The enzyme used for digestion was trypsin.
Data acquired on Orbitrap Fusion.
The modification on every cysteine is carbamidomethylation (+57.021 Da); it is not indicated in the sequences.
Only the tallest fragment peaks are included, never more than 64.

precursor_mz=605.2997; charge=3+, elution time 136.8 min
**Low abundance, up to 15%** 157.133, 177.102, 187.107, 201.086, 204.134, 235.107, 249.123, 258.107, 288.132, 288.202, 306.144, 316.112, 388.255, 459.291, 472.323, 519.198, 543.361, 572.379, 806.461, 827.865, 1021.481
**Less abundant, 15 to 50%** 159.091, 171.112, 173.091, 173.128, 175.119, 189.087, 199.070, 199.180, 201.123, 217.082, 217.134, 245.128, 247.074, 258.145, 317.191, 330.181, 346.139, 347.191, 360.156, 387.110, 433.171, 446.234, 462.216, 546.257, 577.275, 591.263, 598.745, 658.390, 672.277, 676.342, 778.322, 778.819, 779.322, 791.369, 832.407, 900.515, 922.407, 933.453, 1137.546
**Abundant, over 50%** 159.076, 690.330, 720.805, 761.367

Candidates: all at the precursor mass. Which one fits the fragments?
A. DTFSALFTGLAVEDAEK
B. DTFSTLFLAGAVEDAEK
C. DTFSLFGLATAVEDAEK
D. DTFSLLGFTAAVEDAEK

D, peptide DTFSLLGFTAAVEDAEK. b and y ion matches: 6 for A, 6 for B, 7 for C and 9 for D.

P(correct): 99%
Annotated peaks:
ion	m/z
a2	189.087
b2-H2O	199.070
b2	217.082
y2-H2O	258.145
int. GFT-H2O	288.132
int. GFT	306.144
int. EDA	316.112
b3-H2O	346.139
y3	347.191
b4-H2O	433.171
y4	462.216
b5-H2O	546.257
y5	591.263
y6	690.330
y7	761.367
y8	832.407
y9	933.453
y11	1137.546
Likely interfering peptide: MDLIAQLEAEQIAALGK, charge 3, m/z 605.33; its peaks: y2 204.134, b2 247.074, b3 360.156, y4 388.255, y5 459.291, y6 572.379, y9 900.515